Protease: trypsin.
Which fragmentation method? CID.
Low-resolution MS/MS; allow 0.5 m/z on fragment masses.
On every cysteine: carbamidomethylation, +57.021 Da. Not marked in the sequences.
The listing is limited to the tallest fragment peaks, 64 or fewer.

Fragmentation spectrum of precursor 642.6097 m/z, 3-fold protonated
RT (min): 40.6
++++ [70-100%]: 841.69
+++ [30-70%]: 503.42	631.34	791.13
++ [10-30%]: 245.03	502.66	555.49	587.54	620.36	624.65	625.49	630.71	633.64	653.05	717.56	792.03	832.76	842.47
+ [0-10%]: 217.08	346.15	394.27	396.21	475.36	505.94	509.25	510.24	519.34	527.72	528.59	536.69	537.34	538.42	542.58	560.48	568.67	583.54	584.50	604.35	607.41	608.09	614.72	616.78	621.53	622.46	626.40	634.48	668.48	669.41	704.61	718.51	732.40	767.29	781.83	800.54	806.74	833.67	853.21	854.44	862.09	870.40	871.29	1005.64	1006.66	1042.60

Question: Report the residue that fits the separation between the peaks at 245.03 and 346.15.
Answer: It works out to 101.12, which fits threonine (T) (residue mass 101.05).

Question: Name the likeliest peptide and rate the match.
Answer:
* DETFEMYRSFTAEDGK (99%)

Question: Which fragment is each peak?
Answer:
217.08 → a2
245.03 → b2
346.15 → b3
505.94 → y9^2
519.34 → y5
587.54 → y10^2
620.36 → y6
621.53 → y6 iso1
653.05 → y11^2
717.56 → y12^2
767.29 → y7
791.13 → y13^2
832.76 → y14-18^2 or y14-17^2
841.69 → y14^2
854.44 → y8
862.09 → b14^2

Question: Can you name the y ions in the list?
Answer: y5, y6, y7, y8, y9, y10, y11, y12, y13 and y14.